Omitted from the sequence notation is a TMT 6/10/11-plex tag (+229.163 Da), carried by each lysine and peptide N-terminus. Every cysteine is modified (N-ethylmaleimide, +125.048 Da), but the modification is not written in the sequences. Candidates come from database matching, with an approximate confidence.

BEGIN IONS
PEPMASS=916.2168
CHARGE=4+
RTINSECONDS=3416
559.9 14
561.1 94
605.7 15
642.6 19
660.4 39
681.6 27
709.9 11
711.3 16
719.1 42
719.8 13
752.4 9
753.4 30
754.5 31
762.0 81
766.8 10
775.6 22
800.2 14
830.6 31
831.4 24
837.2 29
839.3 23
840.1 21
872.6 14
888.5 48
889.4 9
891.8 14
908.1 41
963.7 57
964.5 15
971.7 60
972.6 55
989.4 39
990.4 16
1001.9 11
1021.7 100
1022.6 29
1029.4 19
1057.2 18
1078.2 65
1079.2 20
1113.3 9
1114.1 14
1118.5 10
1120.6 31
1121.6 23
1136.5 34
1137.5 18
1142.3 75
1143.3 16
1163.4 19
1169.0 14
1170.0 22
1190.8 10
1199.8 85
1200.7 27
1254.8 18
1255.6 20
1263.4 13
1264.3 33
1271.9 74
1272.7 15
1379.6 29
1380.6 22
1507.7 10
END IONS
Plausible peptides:
1. TETVCTFQDGALVQHQQWDGKESTITR - confident
Mods: only the fixed ones
Molecular formula: C153[13C]8H251N41[15N]2O52S
Precursor error: +3.6 ppm
Matched intensity: 63%
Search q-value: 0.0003
Protein match: Fatty acid-binding protein 5 (Fabp5, Q05816)
Species: Mus musculus
Measured neutral mass: 3660.838 Da
Stretches of unproven order: T1-V4, G10-A11, H15-Q16, W18-D19, G20-E22, S23-T26
Fragment assignments:
m/z 561.1: b3 or y8²⁺
m/z 660.4: b4
m/z 711.3: y10²⁺
m/z 719.1: y16³⁺ or b10²⁺
m/z 762.0: y18³⁺
m/z 775.6: y11²⁺
m/z 800.2: y19³⁺
m/z 888.5: b5
m/z 889.4: b5 iso1
m/z 891.8: y21³⁺
m/z 908.1: y13²⁺
m/z 971.7: y14²⁺
m/z 989.4: b6
m/z 990.4: b6 iso1
m/z 1021.7: y15²⁺
m/z 1029.4: b22³⁺
m/z 1057.2: b16²⁺
m/z 1078.2: y16²⁺
m/z 1118.5: b7-H2O
m/z 1120.6: y8
m/z 1121.6: y8 iso1
m/z 1136.5: b7
m/z 1137.5: b7 iso1
m/z 1142.3: y18²⁺
m/z 1163.4: b26³⁺
m/z 1199.8: y19²⁺
m/z 1254.8: y20-H2O²⁺
m/z 1271.9: b19²⁺
m/z 1379.6: b9
m/z 1380.6: b9 iso1
m/z 1507.7: b11

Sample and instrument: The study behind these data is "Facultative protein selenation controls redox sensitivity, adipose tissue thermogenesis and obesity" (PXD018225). The biological material was derived from Mus musculus. Enzyme: trypsin. For these measurements the instrument was LTQ Orbitrap Velos and fragmentation was done by CID. Fragment m/z values are accurate only to about 0.5.